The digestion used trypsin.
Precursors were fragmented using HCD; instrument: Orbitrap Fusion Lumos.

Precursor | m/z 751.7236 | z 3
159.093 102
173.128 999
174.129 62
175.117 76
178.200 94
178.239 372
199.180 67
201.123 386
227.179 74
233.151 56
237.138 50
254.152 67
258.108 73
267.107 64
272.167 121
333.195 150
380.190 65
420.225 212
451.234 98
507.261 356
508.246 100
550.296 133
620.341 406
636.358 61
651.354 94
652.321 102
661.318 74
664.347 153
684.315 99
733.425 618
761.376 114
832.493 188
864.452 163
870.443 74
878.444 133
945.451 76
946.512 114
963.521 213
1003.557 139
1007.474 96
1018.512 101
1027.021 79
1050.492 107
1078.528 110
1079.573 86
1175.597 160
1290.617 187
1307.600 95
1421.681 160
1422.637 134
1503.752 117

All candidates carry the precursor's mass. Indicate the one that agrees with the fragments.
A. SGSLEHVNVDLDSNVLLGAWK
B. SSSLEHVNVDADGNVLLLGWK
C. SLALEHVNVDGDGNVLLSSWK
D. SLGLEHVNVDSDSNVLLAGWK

C

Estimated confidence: confident, 99%
Interpreted peaks: {"173.128": "a(2)", "733.425": "y(6)", "620.341": "y(5)", "201.123": "b(2)", "507.261": "y(4)", "963.521": "b(9)", "420.225": "y(3)", "832.493": "y(7)", "1290.617": "y(12)", "864.452": "b(8)", "1175.597": "y(11)", "1421.681": "b(14)", "333.195": "y(2)", "1003.557": "y(9)", "1503.752": "y(14)", "946.512": "b(9)-NH3", "159.093": "immonium W", "1018.512": "y(19)-NH3++", "451.234": "int(ALEH)", "1307.600": "b(13)", "651.354": "b(6)", "1027.021": "y(19)++", "870.443": "y(16)++", "254.152": "b(3)-H2O", "380.190": "int(LEH)", "267.107": "int(EH)"}